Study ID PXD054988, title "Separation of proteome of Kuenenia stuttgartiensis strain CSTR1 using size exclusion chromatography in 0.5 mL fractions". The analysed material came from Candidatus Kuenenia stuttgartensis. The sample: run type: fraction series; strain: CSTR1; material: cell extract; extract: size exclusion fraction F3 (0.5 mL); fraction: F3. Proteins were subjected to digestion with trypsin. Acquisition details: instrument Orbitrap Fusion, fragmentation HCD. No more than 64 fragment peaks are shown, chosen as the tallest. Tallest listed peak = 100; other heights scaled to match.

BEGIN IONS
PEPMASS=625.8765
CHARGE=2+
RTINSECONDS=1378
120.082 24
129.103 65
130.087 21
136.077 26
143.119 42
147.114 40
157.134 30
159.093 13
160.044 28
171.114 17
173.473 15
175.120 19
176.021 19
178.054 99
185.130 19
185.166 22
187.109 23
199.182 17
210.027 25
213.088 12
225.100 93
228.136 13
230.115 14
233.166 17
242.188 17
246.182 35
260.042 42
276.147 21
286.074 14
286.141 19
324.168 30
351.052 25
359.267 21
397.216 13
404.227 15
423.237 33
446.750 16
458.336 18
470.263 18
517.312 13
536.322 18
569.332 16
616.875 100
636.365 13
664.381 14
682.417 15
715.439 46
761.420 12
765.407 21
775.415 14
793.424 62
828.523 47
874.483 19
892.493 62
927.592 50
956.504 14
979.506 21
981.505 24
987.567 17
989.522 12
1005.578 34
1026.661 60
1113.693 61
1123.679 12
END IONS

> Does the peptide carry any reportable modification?
No, nothing to report.

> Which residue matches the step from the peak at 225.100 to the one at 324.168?
Observed 99.068, residue mass 99.068, matched to valine (V).

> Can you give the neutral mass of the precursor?
Subtract 1.00728 from the m/z and multiply the result by 2: 1249.738 Da.

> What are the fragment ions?
y1	147.11
y2	246.18
y3	359.27
y4	458.34
y7	715.44
y8	828.52
y9	927.59
y10	1026.66
y11	1113.69
b2	225.10
b3	324.17
b4	423.24
b5	536.32
b7	664.38
b8	793.42
b8^2	397.22
b9	892.49
b9^2	446.75
b10	1005.58
y1-H2O	129.10
y1-NH3	130.09
b8-H2O	775.42
b9-H2O	874.48
b10-H2O	987.57
p-H2O^2	616.88
internal LG-CO	143.12
internal LG	171.11
internal SV	187.11

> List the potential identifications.
HSVVLGAEVLVK, probability 0.99

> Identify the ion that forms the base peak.
At m/z 616.875 the ion is p-H2O^2, which denotes the whole peptide after loss of water.

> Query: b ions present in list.
b2, b3, b4, b5, b7, b8, b9 and b10.

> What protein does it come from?
DNA-directed RNA polymerase subunit beta' (rpoC, Q1Q127, Kuenenia stuttgartiensis), residues 985 to 996.

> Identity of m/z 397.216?
The ion observed at m/z 397.216 is b8^2. It represents the first 8 residues (HSVVLGAE), charge 2+.